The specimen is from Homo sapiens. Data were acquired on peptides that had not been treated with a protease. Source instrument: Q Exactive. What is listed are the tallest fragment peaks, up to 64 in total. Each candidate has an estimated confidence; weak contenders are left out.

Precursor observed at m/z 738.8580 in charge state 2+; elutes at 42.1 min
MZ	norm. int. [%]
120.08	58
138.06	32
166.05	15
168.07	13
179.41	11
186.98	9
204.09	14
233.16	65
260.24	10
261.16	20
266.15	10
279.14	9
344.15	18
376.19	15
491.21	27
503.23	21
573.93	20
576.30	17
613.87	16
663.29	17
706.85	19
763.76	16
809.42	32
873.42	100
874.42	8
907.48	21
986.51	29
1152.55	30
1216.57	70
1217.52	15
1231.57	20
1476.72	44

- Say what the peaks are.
  873.42 y8 | 1216.57 y11 | 233.16 a2 | 120.08 F immonium | 1476.72 p | 809.42 y8-CH4SO | 986.51 y9 | 491.21 b4 | 503.23 y4 | 261.16 b2 | 344.15 internal-LDD | 166.05 y1 | 376.19 b3 | 279.14 y2

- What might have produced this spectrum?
  FLDDLGNAKSHLM[+15.9949]
Probability correct: 99%

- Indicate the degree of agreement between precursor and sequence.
  Referenced to the computed m/z of 738.8612, the error is -4.3 ppm.

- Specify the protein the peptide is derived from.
  BAG family molecular chaperone regulator 2 (BAG2, O95816), residues 124 to 136.

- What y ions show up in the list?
  y1, y2, y4, y8, y9 and y11.